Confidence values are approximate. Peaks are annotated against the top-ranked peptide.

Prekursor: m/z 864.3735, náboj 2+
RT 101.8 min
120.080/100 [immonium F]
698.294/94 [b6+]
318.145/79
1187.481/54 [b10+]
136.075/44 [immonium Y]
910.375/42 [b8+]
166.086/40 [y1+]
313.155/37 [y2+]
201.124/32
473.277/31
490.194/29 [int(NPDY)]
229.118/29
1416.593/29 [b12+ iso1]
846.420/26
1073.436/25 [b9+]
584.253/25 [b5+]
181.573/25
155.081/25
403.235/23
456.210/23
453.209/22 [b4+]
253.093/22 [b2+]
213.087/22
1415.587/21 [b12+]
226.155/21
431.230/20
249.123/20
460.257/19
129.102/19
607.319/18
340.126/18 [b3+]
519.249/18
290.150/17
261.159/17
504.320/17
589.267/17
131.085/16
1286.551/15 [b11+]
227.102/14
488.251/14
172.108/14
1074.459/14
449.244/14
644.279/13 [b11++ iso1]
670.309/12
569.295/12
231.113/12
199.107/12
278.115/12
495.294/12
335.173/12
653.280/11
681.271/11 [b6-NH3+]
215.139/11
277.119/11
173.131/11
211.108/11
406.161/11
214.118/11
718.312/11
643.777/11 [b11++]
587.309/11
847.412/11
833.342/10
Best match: HDSIMNPDYNVEFF
Assignment confidence: near certain, 99%
Modifications: none; Error: +1.6 ppm; Share of listed intensity explained: 45%; From protein: SUMO-activating enzyme subunit 2 (UBA2, Q9UBT2); Position in protein: 93-106; Neutral mass: 1726.732 Da; Order not fixed by the main ion series: H1-D2, P7-D8

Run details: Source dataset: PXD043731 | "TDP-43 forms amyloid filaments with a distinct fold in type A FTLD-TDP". Organism(s): Homo sapiens. The proteins had been digested by chymotrypsin. How were the spectra acquired? On Orbitrap Eclipse, using HCD.